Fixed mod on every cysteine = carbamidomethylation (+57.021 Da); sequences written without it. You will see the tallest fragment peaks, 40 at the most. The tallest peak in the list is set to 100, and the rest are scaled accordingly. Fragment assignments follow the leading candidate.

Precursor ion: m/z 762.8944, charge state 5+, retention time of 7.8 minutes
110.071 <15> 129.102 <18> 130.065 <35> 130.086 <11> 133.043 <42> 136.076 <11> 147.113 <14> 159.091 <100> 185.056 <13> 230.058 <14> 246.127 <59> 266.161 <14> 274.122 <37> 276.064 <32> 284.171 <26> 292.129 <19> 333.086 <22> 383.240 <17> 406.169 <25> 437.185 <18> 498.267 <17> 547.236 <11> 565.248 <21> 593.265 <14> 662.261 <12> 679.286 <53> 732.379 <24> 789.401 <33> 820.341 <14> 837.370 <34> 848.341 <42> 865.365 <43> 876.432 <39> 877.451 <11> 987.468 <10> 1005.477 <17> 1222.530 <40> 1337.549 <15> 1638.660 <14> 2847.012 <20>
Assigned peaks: 147.113 y1; 284.171 y2; 383.240 y3; 498.267 y4; 732.379 y6; 789.401 y7; 876.432 y8; 1005.477 y9; 1222.530 y11; 1337.549 y12; 2847.012 y25; 274.122 b2; 437.185 b3; 565.248 b4; 679.286 b5; 865.365 b6; 129.102 y1-H2O; 130.086 y1-NH3; 266.161 y2-H2O; 987.468 y9-H2O; 547.236 b4-H2O; 662.261 b5-NH3; 848.341 b6-NH3; 133.043 a1; 246.127 a2; 837.370 a6; 276.064 CD internal; 292.129 YQ internal; 333.086 CDG internal; 406.169 YQN internal; 110.071 immonium H; 136.076 immonium Y; 159.091 immonium W
Best candidate: CIYQNWVCDGEDDCKDNGDEDGCESGPHDVHK
Match confidence: firm
Monoisotopic mass: 3809.4359 Da | Error: -0.1 ppm | Explained intensity: 89% | Residues whose order the peaks leave open: C1-I2, C8-E20, G22-C23, P27-H28

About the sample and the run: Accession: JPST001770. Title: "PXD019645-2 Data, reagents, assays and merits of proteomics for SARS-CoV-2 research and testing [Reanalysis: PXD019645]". Proteins were cut into peptides with trypsin. Instrument | Orbitrap Fusion Lumos.